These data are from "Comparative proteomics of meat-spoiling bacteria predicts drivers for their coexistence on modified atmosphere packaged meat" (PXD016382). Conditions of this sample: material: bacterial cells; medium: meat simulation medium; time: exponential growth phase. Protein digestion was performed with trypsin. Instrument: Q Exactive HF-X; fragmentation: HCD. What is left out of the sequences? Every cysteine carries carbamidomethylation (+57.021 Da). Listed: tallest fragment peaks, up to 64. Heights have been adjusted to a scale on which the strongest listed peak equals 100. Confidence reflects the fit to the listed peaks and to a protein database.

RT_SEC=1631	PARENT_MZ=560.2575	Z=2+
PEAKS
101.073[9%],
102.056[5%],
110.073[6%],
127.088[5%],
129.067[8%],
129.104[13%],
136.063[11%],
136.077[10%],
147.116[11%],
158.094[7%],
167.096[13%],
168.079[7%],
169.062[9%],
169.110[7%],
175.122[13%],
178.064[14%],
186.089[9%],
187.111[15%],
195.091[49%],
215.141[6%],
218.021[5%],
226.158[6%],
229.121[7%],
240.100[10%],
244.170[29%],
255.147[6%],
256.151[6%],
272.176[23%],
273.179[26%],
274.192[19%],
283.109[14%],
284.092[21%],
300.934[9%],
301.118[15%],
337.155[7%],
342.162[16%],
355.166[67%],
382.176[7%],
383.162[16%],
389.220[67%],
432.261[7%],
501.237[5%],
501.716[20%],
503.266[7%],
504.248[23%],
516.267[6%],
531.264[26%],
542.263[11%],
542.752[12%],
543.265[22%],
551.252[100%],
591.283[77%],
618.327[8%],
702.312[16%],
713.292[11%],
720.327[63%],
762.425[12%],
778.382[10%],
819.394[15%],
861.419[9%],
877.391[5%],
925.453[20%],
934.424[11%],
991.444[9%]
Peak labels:
- 101.073: a1+
- 102.056: immonium E
- 158.094: a2+
- 168.079: b2-H2O+
- 169.062: b2-NH3+
- 186.089: b2+
- 229.121: int. VE
- 274.192: y2+
- 283.109: b3-H2O+
- 284.092: b3-NH3+
- 301.118: b3+
- 382.176: b4-H2O+
- 383.162: b4-NH3+
- 389.220: y3+
- 501.716: b9++
- 504.248: y4+
- 551.252: precursor-H2O++
- 591.283: y5+
- 702.312: y6-H2O+
- 720.327: y6+
- 819.394: y7+
- 934.424: y8+
- 991.444: y9+
Match: QGDVESN(deam)DRV
Confidence: 99%
Alternative assignments: none found
PTMs: deamidation on N7 | Precursor mass error: +14.7 ppm | Intensity explained: 49% | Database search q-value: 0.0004 | Source protein: DUF1027 domain-containing protein (BTBSAS_10106, A0A1D2LL36) | Precursor neutral mass: 1118.500 Da | Order not shown by the fragments: none